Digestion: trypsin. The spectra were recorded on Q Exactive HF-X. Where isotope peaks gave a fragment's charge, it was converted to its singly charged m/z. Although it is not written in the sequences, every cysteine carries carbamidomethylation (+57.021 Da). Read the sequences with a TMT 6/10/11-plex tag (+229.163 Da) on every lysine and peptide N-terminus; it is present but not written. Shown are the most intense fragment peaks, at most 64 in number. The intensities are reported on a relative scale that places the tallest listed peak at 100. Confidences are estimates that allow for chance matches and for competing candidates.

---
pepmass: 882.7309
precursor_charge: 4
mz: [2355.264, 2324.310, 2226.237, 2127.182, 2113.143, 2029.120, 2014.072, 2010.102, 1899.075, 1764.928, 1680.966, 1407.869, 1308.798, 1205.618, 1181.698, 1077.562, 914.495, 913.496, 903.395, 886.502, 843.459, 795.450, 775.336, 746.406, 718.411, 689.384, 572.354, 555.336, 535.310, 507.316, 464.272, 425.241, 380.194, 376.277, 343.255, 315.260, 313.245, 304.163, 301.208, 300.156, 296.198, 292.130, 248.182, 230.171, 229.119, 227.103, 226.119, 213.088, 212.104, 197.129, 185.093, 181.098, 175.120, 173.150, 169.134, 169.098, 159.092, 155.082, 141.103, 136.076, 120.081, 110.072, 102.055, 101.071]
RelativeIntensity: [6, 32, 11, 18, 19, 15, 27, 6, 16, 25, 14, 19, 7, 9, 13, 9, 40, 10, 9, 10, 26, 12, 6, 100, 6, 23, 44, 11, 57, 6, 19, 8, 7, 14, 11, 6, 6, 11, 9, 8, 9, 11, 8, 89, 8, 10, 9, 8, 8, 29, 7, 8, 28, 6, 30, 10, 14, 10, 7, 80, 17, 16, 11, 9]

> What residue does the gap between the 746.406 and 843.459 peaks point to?
The peaks are 97.053 apart, matching proline (P) with residue mass 97.053.

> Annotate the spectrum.
101.071: imm Q
102.055: imm E
110.072: imm H
120.081: imm F
136.076: imm Y
141.103: internal AP-CO
155.082: internal PG
169.098: internal AP
169.134: internal PV-CO
175.120: y_1
197.129: internal PV
212.104: internal PGG
226.119: internal QP
229.119: internal VE
230.171: whole tag
292.130: internal YQ
296.198: internal PVV
300.156: internal VEA
301.208: b_1
380.194: internal PGGPA
425.241: internal PVVE
464.272: b_2
507.316: a_3
535.310: b_3
572.354: y_5
689.384: b_5
718.411: a_6
746.406: b_6
843.459: b_7
886.502: a_8
914.495: b_8
1077.562: b_9
1181.698: y_8
1205.618: b_10
1407.869: y_10
1680.966: y_13
1899.075: y_15
2010.102: y_16-H2O
2127.182: y_17
2226.237: y_18

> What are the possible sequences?
  AYAPGGPAYQPVVEAFGTDILHKDGIINR: secure

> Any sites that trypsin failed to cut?
No cut occurred after K23, so the count is 1.